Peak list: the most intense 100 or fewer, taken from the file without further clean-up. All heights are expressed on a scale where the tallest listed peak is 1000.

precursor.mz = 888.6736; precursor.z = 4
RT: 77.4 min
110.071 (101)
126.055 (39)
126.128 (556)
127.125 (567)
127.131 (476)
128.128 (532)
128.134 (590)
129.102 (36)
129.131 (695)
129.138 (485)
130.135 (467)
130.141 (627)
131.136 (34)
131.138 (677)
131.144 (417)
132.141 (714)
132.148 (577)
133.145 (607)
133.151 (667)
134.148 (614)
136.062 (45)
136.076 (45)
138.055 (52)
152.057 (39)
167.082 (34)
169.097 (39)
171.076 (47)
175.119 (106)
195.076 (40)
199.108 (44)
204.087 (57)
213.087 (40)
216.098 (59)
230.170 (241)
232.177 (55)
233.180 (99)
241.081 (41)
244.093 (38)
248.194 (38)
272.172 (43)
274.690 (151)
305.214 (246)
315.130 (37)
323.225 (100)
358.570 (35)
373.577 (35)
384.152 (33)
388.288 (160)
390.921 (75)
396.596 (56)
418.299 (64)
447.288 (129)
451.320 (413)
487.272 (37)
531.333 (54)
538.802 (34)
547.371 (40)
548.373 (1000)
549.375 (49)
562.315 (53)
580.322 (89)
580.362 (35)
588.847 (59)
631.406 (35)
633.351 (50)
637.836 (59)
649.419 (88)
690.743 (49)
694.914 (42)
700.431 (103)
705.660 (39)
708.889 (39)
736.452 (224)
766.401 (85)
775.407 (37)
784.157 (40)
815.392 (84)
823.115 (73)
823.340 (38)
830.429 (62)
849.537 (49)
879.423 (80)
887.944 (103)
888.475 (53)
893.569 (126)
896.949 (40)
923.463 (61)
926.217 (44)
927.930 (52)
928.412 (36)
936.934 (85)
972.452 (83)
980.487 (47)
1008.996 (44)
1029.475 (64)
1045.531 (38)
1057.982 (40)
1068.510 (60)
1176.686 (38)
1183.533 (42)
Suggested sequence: (tmtpro)-SK(tmtpro)S(ph)PADS(ph)GNDQDANGTSSSQLSTPK(tmtpro) 0.90 / (tmtpro)-S(ph)K(tmtpro)SPADS(ph)GNDQDANGTSSSQLSTPK(tmtpro) 0.05
Too few site-determining ions to place the modification firmly.
PTMs: a TMTpro tag on the N-terminus, a TMTpro tag on K2, phosphorylation on S3, phosphorylation on S7 and a TMTpro tag on K25
Chemical formula: C121[13C]21H236N34[15N]6O60P2
Precursor error: +0.2 ppm
Matched intensity: 80%
Bond coverage: 8 of 24
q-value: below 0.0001
Protein match: Neuronal migration protein doublecortin (DCX, O43602)
Measured neutral mass: 3550.665 Da
Identified fragments (best match):
126.13,tag reporter
127.13,tag reporter
127.13,tag reporter
128.13,tag reporter
128.13,tag reporter
129.13,tag reporter
129.14,tag reporter
130.14,tag reporter
130.14,tag reporter
131.14,tag reporter
131.14,tag reporter
131.14,tag reporter
132.14,tag reporter
132.15,tag reporter
133.15,tag reporter
133.15,tag reporter
134.15,tag reporter
169.10,int(PA)
199.11,int(TP)
216.10,int(SQ)
244.09,int(DQ)
274.69,y2 2+
305.21,cleaved tag
315.13,int(QDA)
447.29,b3-H3PO4 2+
451.32,y1
487.27,b3-H2O 2+
531.33,b5-H3PO4 2+
548.37,y2
549.38,y2 13C
580.32,b5 2+
588.85,b6-H3PO4 2+
631.41,y3-H2O
637.84,b6 2+
649.42,y3
736.45,y4
815.39,b10-H3PO4 2+
849.54,y5
879.42,b11-H3PO4 2+
893.57,b3-H3PO4
928.41,b11 2+
936.93,b12-H3PO4 2+
972.45,b13-H3PO4 2+
1029.48,b14-H3PO4 2+
1057.98,b15-H3PO4 2+
1176.69,b6-H3PO4

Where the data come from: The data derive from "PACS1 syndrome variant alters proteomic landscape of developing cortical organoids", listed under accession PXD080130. The analysed material came from Homo sapiens. Recorded for this sample: material: cortical organoids. Cleavage enzyme: trypsin. Fragmentation by HCD; spectra measured on Orbitrap Fusion Lumos.